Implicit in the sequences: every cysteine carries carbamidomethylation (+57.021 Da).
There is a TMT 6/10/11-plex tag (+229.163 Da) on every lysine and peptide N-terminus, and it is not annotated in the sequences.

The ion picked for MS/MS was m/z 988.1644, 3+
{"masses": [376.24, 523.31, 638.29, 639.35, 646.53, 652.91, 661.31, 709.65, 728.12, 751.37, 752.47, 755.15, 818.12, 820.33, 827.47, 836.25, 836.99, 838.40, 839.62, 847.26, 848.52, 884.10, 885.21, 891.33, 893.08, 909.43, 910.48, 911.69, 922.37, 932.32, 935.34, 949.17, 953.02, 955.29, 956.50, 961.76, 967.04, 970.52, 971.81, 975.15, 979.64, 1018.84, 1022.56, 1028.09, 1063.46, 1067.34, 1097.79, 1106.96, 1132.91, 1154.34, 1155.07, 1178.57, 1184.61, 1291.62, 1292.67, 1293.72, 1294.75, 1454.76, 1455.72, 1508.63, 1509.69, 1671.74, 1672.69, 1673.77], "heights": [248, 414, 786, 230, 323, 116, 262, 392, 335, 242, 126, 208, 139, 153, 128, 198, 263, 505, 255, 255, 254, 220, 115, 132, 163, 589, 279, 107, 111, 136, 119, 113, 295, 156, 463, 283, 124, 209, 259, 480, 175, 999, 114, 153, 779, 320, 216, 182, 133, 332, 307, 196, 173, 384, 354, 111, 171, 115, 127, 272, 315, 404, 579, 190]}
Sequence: CSAIWSEDGCIYPATIASIDFK (99%)
Share of listed intensity explained: 51%
Bonds covered: 13 of 21
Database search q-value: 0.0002
Protein: Survival motor neuron protein (SMN1, Q16637)
Taxon: Homo sapiens
Observed mass: 2961.471 Da
Order not shown by the fragments: C1-I4, S6-E7, G9-I11, P13-T15
Annotation:
- 638.29: y3
- 1063.46: b7
- 909.43: y6
- 838.40: y5
- 523.31: y2
- 1671.74: b12
- 1291.62: y10
- 1292.67: y10 13C
- 728.12: y11 2+
- 646.53: y10 2+
- 1509.69: b11 13C
- 910.48: y6 13C
- 1508.63: b11
- 661.31: b4
- 847.26: b5
- 376.24: y1
- 751.37: y4
- 639.35: y3 13C
- 884.10: y14-H2O 2+
- 755.15: b11 2+
- 836.25: b12 2+
- 1178.57: b8
- 1106.96: b18 2+
- 893.08: y14 2+
- 827.47: b12-H2O 2+
- 1455.72: y11 13C
- 752.47: y4 13C
- 1454.76: y11
- 1022.56: y7

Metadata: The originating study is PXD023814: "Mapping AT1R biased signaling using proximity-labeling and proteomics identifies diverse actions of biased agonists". Sample source (organism): Homo sapiens. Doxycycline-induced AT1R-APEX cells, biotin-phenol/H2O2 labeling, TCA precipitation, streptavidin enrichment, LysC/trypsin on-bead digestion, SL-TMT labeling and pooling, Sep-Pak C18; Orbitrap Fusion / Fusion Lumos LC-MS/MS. Experimental condition: material: cells (streptavidin-enriched proximity-labeled proteins); genotype: doxycycline-inducible AT1R-APEX overexpression; extract: biotin-streptavidin enrichment; method: TMT multiplexed labeling, Orbitrap. Protease for the digest: trypsin. Fragmented by CID. The fragment scans are low resolution (about ±0.5 m/z).